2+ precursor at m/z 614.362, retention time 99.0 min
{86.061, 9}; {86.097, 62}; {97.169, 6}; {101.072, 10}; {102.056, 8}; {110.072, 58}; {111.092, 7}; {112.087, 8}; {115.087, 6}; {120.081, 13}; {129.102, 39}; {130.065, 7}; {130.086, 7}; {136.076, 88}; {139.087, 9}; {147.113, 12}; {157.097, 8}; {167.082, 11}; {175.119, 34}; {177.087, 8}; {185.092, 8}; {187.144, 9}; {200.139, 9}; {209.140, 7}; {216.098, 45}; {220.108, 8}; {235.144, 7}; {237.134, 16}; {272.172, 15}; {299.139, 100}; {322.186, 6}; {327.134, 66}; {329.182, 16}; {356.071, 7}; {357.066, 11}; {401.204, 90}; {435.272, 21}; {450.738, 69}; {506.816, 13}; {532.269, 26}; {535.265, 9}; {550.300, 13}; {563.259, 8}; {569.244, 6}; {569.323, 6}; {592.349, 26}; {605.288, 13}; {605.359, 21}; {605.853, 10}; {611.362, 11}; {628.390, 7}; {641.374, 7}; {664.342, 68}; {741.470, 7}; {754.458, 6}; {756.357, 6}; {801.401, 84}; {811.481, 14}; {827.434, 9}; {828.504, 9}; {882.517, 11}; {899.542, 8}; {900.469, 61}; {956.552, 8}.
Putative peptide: TNLASISLRPR (confidence 99%)
Mods: none
Elemental formula: C52H94N18O16
Calculated monoisotopic mass: 1226.7095 Da
Matched intensity: 22%
Bond coverage: 7 of 10
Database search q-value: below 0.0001
Organism: Drosophila melanogaster
Observed mass: 1226.709 Da
Fragment matches:
* 86.097 = imm. L/I
* 112.087 = imm. R-NH3
* 175.119 = y(1)
* 216.098 = b(2)
* 272.172 = y(2)
* 329.182 = b(3)
* 506.816 = y(9)²⁺
* 605.359 = p-H2O²⁺
* 605.853 = p-NH3²⁺
* 611.362 = y(5)-NH3
* 628.390 = y(5)
* 741.470 = y(6)
* 811.481 = y(7)-NH3
* 828.504 = y(7)
* 882.517 = y(8)-NH3
* 899.542 = y(8)
* 956.552 = b(9)
Probable co-eluting peptide: YYVHNDIFR (2+, m/z 613.80): y(2) 322.186, b(2) 327.134, y(3) 435.272, y(4) 550.300, b(4) 563.259, y(5) 664.342, y(6) 801.401, y(7) 900.469

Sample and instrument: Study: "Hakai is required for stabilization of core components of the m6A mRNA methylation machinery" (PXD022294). This sample is of Drosophila melanogaster origin. The sample: strain: S2R+; material: cells; genotype: control knockdown (lacZ dsRNA). The digesting enzyme was trypsin. Spectra from Q Exactive Plus, fragmentation method HCD.